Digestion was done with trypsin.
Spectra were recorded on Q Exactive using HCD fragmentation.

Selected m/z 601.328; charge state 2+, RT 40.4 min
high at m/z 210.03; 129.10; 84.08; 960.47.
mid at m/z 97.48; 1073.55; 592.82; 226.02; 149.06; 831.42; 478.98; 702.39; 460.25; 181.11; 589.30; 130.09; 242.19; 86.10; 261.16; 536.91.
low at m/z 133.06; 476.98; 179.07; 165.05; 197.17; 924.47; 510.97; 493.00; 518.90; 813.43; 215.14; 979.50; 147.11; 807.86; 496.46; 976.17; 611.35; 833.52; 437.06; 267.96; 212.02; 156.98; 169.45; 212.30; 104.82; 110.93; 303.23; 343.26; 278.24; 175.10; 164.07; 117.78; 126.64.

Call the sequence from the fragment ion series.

The 2+ precursor ion, m/z 601.328, has neutral mass 1200.641 Da.

With water plus a proton (19.018) as the starting point, the y ladder from the C-terminus reads:
y1 147.11: +128.09 = K
y? 261.16: +114.05 = perhaps N, or G + G
y? 460.25: +199.09 = maybe A + Q; order not shown
y? 589.30: +129.05 = E
y? 702.39: +113.09 = L/I
y? 831.42: +129.03 = E
y? 960.47: +129.05 = E
y? 1073.55: +113.08 = L/I
Delta (MH+ - last y): 128.10 = K

Start at 1.007 (a proton) and follow the b series from the N-terminus:
b2 242.19: +241.18 = maybe K + L/I; order not shown
b? 813.43: +571.24 = an unread stretch

From b 813.43, y 460.25 and the neutral mass: 71.02 = A
From b 813.43, y 261.16 and the neutral mass: 128.07 = Q

So far the sequence reads KLEELEAQ{114.05}K, with masses in place of the unread parts. I and L are not distinguished.

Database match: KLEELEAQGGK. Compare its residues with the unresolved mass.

114.05 = GG (calculated 114.043)
Its calculated mass is 1200.635 Da, and the precursor gives 1200.641.

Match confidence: firm
Ions assigned:
y(1)-H2O: 129.10
K-NH3 immonium: 84.08
y(9): 960.47
y(10): 1073.55
parent-NH3++: 592.82
y(8): 831.42
y(7): 702.39
y(5): 460.25
y(6): 589.30
y(1)-NH3: 130.09
b(2): 242.19
L/I immonium: 86.10
y(3): 261.16
b(8)-NH3: 924.47
b(7): 813.43
y(1): 147.11